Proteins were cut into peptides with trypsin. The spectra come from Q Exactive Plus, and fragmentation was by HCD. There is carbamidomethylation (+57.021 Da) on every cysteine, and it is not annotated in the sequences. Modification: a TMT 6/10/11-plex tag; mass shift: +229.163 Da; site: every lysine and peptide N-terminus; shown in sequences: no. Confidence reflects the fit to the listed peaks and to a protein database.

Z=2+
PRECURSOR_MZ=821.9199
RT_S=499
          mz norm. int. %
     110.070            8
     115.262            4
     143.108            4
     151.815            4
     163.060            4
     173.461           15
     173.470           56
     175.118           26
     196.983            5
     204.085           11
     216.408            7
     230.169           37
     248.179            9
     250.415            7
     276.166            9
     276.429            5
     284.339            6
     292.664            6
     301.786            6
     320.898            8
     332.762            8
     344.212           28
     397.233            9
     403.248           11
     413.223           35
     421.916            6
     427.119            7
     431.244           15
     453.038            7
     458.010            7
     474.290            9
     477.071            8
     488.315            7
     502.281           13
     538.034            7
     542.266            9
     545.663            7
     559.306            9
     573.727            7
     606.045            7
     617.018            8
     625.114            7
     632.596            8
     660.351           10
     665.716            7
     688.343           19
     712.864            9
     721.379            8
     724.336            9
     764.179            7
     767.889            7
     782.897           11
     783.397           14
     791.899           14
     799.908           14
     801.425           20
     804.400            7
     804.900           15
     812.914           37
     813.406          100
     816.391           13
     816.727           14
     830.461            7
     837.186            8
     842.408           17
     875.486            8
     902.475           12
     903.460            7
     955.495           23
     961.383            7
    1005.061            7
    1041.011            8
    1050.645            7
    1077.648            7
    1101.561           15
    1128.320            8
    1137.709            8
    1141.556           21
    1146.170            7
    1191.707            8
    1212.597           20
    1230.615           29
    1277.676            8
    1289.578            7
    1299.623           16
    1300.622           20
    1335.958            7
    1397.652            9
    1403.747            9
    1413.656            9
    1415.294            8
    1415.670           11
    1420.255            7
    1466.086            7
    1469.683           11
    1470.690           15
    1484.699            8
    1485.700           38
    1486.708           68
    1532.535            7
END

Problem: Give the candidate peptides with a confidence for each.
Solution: NSAGEITAQEHTR
Estimated probability: 0.99

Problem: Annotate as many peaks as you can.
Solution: 175.118 y1+ +R, 276.166 y2+ +T, 413.223 y3+ +H, 542.266 y4+ +E, 842.408 y7+ +TAQ, 955.495 y8+ +I, 1141.556 y10+ +GE, 1212.597 y11+ +A, 1299.623 y12+ +S, 344.212 b1+ +N, 431.244 b2+ +S, 502.281 b3+ +A, 559.306 b4+ +G, 688.343 b5+ +E, 801.425 b6+ +I, 902.475 b7+ +T, 1101.561 b9+ +AQ, 1230.615 b10+ +E, 724.336 y6-NH3+, 403.248 a2+, 474.290 a3+, 660.351 a5+, 812.914 precursor-H2O++, 813.406 precursor-NH3++, 110.070 imm. H, 230.169 intact tag, 1300.622 y12+ 13C

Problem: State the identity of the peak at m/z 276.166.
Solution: m/z: 276.166 | Ion: y2+ | Description: the last 2 residues (TR), charge 1+

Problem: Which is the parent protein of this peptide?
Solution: 3-hydroxyacyl-CoA dehydrogenase-like protein (CTHT_0034930, G0S6H4, Chaetomium thermophilum), residues 175 to 187.

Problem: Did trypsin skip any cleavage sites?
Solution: It has none.

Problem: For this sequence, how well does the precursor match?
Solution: The theoretical value, m/z 821.9210, yields a relative error of -1.3 ppm.